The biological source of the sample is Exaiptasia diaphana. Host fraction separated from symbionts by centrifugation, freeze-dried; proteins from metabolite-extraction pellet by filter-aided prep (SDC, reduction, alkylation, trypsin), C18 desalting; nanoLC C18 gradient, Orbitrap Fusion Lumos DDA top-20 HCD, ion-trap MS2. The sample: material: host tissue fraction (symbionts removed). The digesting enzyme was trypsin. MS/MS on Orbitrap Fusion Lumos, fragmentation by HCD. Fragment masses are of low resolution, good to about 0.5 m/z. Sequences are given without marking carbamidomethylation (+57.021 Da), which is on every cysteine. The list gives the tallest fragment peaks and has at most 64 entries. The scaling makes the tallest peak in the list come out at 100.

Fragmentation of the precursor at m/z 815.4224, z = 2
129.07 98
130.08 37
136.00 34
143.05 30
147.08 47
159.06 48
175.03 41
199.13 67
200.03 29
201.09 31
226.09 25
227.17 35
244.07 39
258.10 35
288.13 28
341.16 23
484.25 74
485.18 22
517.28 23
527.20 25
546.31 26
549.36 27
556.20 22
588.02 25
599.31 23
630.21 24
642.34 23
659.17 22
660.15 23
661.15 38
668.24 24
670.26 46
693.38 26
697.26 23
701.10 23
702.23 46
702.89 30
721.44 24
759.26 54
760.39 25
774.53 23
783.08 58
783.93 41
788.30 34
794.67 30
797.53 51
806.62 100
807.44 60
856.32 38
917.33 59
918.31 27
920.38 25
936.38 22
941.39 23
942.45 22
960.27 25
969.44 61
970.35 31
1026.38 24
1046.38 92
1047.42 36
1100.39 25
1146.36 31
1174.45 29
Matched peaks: 175.03 y1 +R, 288.13 y2 +L, 546.31 y4 +EE, 659.17 y5 +I, 788.30 y6 +E, 917.33 y7 +E, 1046.38 y8 +E, 1174.45 y9 +K, 588.02 y9++, 702.23 y11++ +ND, 227.17 b2 +II, 341.16 b3 +N, 642.34 y5-NH3, 693.38 y11-H2O++, 199.13 a2, 556.20 a5, 806.62 precursor-H2O++, 918.31 y7 isotope, 1047.42 y8 isotope
Ranking:
1) IINDKEEEIEELR - 99%
Mods: none; Formula: C69H116N18O27; Monoisotopic mass: 1628.8257 Da; Precursor error: +2.8 ppm; Share of listed intensity explained: 33%; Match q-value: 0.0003; Taxon: Exaiptasia diaphana; Residues whose order the peaks leave open: none